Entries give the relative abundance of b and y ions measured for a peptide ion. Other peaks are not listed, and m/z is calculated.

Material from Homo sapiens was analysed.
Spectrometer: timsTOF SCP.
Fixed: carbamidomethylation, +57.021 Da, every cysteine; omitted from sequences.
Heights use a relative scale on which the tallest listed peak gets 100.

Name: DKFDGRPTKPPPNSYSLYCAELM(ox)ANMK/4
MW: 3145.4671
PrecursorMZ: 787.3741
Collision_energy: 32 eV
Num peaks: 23
278.153 46 y2
305.638 76 y5++
362.180 5 y6++
392.196 71 y3
426.701 89 y7++
462.220 30 y8++
463.233 6 y4
506.225 38 b4
542.235 100 y9++
610.269 64 y5
623.767 51 y10++
668.854 5 b12++
723.353 31 y6
850.923 57 b15++
852.395 60 y7
894.439 70 b16++
923.432 20 y8
950.981 54 b17++
1032.513 53 b18++
1083.463 28 y9
1112.528 40 b19++
1212.568 14 b21++
1214.571 33 y21++

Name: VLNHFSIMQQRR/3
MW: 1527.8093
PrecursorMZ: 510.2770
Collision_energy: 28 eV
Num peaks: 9
327.203 34 b3
459.751 100 y7++
533.285 70 y8++
587.337 66 y4
601.814 79 y9++
658.836 88 y10++
698.362 73 b6
715.378 48 y11++
718.378 30 y5

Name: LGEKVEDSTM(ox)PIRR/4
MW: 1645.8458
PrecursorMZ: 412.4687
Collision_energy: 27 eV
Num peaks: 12
271.182 30 y4++
344.700 70 y5++
438.740 65 y7++
444.304 32 y3
496.253 41 y8++
541.357 62 y4
553.755 16 b10++
560.774 74 y9++
610.309 100 y10++
674.356 53 y11++
876.472 20 y7
991.499 31 y8

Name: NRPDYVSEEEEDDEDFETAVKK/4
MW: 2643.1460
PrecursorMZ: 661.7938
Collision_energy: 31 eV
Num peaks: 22
271.151 58 b2
275.208 52 y2
373.185 91 b6++
374.276 66 y3
445.313 40 y4
483.231 100 b4
545.744 76 b9++
546.361 53 y5
591.288 61 y10++
646.294 93 b5
675.404 22 y6
713.323 67 y12++
745.363 55 b6
777.844 60 y13++
822.472 44 y7
832.395 23 b7
842.365 64 y14++
854.334 47 b14++
906.887 53 y15++
937.499 20 y8
950.403 70 y16++
961.437 13 b8

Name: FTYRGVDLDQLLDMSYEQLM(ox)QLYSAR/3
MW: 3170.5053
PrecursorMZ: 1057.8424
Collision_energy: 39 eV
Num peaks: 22
246.156 14 y2
333.188 80 y3
496.251 90 y4
563.290 48 y9++
598.291 64 b10++
609.336 54 y5
654.833 69 b11++
711.375 57 b12++
737.394 64 y6
768.888 58 b13++
818.379 70 y13++
839.405 50 b7
875.892 67 y14++
877.925 88 b15++
952.489 35 b8
959.456 86 b16++
1023.977 100 b17++
1053.006 32 y17++
1218.067 41 b20++
1254.615 28 y10
1338.638 46 b22++
1420.170 43 b23++

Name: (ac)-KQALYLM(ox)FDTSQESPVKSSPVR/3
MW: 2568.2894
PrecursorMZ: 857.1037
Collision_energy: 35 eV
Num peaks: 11
453.741 100 b7++
527.276 60 b8++
758.884 81 y14++
759.440 5 b6
807.379 32 b13++
832.418 57 y15++
906.475 50 b7
1053.544 32 b8
1100.036 49 b19++
1168.571 89 b9
1200.099 34 y21++

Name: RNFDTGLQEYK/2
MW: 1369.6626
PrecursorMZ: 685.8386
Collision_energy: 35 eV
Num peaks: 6
533.247 38 b4
567.277 59 y4
634.294 63 b5
691.316 52 b6
838.430 100 y7
1061.501 43 b9

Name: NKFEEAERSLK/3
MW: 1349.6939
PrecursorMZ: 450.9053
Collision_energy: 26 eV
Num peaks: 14
260.197 47 y2
316.690 43 y5++
352.208 56 y6++
390.214 30 b3
416.730 46 y7++
481.251 57 y8++
503.330 21 y4
519.256 36 b4
554.785 100 y9++
618.833 51 y10++
632.373 35 y5
703.410 29 y6
832.452 31 y7
961.495 30 y8

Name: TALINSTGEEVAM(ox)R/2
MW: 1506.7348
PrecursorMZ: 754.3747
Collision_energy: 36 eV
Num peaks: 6
286.176 100 b3
399.260 98 b4
807.367 54 y7
908.414 59 y8
995.446 37 y9
1109.489 71 y10

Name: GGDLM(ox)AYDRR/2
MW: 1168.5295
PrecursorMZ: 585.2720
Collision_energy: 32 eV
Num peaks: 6
331.220 72 y2
343.161 39 b4
446.247 100 y3
609.310 57 y4
680.347 49 y5
724.297 57 b7

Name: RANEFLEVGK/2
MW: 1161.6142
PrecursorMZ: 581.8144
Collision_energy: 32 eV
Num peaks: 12
204.134 60 y2
303.203 42 y3
432.245 15 y4
471.231 55 b4
545.329 40 y5
618.299 48 b5
692.398 37 y6
731.383 66 b6
821.440 42 y7
860.426 100 b7
959.495 66 b8
1016.516 38 b9

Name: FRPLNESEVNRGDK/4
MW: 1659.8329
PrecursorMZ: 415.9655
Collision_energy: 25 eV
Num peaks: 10
304.177 52 b2
344.690 63 y6++
401.230 39 b3
409.212 48 y7++
514.314 26 b4
574.271 53 y10++
589.305 28 y5
628.357 100 b5
688.374 31 y6
817.416 43 y7

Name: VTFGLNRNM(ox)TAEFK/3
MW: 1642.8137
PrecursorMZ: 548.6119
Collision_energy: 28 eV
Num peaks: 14
294.181 34 y2
405.213 9 b4
423.224 41 y3
494.261 36 y4
506.748 71 y8++
518.297 41 b5
563.769 25 y9++
595.309 85 y5
620.311 60 y10++
648.822 100 y11++
722.356 95 y12++
772.880 44 y13++
856.387 29 y7
1150.567 50 b10

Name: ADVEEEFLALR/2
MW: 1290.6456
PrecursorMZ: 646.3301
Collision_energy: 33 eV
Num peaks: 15
286.140 45 b3
288.203 20 y2
359.240 62 y3
415.182 38 b4
472.324 41 y4
544.225 50 b5
619.393 98 y5
673.268 40 b6
748.435 100 y6
820.336 29 b7
877.478 96 y7
1004.457 15 b9
1006.520 67 y8
1105.589 13 y9
1220.616 31 y10